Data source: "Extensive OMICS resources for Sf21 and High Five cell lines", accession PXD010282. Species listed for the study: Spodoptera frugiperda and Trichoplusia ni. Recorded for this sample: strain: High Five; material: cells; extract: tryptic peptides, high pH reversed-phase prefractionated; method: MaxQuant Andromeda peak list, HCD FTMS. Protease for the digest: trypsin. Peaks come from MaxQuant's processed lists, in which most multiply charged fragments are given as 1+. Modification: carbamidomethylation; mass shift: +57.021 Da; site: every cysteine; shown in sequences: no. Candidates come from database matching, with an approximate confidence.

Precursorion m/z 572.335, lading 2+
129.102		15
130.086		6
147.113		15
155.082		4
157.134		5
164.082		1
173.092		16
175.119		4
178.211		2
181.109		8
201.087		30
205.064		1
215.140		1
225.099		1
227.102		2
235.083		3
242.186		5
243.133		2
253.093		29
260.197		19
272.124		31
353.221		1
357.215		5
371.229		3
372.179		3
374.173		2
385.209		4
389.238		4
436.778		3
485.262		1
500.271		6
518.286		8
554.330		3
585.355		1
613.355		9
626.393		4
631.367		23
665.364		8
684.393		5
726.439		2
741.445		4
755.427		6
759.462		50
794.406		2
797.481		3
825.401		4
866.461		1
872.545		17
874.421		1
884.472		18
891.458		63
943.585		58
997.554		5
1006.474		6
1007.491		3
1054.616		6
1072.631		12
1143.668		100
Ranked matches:
  AEAIKLEELK: firm
PTMs: none
Molecular formula: C51H90N12O17
Cleavages seen: 9 of 9
Taxon: Trichoplusia ni
Neutral mass: 1142.655 Da
Annotated peaks: 129.102 [y1-H2O]; 130.086 [y1-NH3]; 147.113 [y1]; 173.092 [a2]; 201.087 [b2]; 215.140 [LE-CO internal]; 242.186 [y2-H2O]; 243.133 [LE internal]; 260.197 [y2]; 272.124 [b3]; 357.215 [a4]; 371.229 [y3-H2O]; 372.179 [LEE internal]; 385.209 [b4]; 389.238 [y3]; 436.778 [y7++]; 485.262 [LEEL internal]; 500.271 [y4-H2O]; 518.286 [y4]; 613.355 [y5-H2O]; 626.393 [b6]; 631.367 [y5]; 741.445 [y6-H2O]; 755.427 [b7]; 759.462 [y6]; 866.461 [b8-H2O]; 872.545 [y7]; 884.472 [b8]; 943.585 [y8]; 997.554 [b9]; 1054.616 [y9-H2O]; 1072.631 [y9]; 1143.668 [precursor]